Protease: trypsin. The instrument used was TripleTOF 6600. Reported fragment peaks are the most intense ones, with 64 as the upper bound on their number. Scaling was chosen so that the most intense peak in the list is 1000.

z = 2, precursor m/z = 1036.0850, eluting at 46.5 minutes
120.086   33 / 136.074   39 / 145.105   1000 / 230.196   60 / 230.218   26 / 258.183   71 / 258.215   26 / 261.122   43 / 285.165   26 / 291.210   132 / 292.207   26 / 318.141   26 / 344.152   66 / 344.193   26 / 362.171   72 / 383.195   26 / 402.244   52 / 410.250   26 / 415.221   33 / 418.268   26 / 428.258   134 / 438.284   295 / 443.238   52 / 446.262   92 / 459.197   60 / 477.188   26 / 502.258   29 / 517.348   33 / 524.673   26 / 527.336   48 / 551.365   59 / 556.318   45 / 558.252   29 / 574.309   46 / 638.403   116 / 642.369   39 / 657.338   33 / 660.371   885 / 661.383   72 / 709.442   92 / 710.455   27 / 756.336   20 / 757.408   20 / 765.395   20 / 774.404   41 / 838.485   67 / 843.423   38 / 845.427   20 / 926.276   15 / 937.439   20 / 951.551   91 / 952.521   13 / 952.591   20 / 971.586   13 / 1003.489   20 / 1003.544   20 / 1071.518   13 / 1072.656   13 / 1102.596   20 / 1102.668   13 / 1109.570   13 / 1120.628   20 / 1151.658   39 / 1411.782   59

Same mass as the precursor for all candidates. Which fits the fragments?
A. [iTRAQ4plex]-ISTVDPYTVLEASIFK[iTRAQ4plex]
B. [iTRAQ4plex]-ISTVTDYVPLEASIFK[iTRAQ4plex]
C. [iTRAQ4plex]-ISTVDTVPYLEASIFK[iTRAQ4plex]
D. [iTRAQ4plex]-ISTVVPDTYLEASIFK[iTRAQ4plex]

A, namely [iTRAQ4plex]-ISTVDPYTVLEASIFK[iTRAQ4plex]. In terms of matched b and y ions, the counts are 13 for A, 9 for B, 11 for C and 9 for D.

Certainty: firm
Ion assignments: 145.105: tag ion, 660.371: b_5+, 438.284: y_2+, 428.258: b_3-H2O+, 291.210: y_1+, 638.403: y_4+, 446.262: b_3+, 709.442: y_5+, 951.551: y_7+, 661.383: b_5+ isotope, 362.171: int(PYT), 838.485: y_6+, 230.196: a_1+, 1411.782: y_11+, 551.365: y_3+, 527.336: b_4-H2O+, 261.122: int(PY), 136.074: imm Y, 642.369: b_5-H2O+, 1151.658: y_9+, 710.455: y_5+ isotope, 418.268: a_3+, 1120.628: b_9+, 1003.544: b_8-H2O+, 1102.596: b_9-H2O+, 757.408: b_6+